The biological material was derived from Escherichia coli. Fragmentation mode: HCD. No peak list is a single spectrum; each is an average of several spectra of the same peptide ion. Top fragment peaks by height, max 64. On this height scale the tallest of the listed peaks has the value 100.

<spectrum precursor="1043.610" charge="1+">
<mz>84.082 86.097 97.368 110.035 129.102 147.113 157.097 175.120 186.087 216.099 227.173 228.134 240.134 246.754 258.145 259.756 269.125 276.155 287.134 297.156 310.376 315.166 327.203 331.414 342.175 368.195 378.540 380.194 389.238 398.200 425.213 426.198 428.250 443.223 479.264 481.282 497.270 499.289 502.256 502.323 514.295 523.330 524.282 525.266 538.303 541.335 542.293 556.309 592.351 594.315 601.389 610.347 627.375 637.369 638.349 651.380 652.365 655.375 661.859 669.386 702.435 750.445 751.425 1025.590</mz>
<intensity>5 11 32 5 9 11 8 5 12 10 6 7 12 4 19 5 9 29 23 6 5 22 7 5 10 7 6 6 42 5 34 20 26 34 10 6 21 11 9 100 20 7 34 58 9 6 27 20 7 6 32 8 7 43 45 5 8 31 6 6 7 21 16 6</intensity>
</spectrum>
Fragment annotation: 84.08: Imm-K-NH3 | 86.10: Imm-L/I | 129.10: a2 | 147.11: y1 | 157.10: b2 | 186.09: AN internal | 216.10: NT internal | 227.17: LI internal | 228.13: b3 | 258.15: y2-H2O | 269.13: ANT-H2O internal | 276.16: y2 | 287.13: ANT internal | 297.16: NTV-H2O internal | 315.17: NTV internal | 342.18: b4 | 389.24: y3 | 425.21: b5-H2O | 426.20: b5-NH3 | 428.25: NTVL internal | 443.22: b5 | 502.32: y4 | 514.30: a6 | 524.28: b6-H2O | 525.27: b6-NH3 | 542.29: b6 | 601.39: y5 | 627.38: a7 | 637.37: b7-H2O | 638.35: b7-NH3 | 655.38: b7 | 702.44: y6 | 750.45: b8-H2O | 751.43: b8-NH3 | 1025.59: prec-H2O
Putative IDs:
- GVANTVLIEK - high, 99%
Formula: C46H82N12O15; Explained intensity: 76%; From protein: PEP-dependent dihydroxyacetone kinase, dihydroxyacetone-binding subunit DhaK (dhaK, P76015)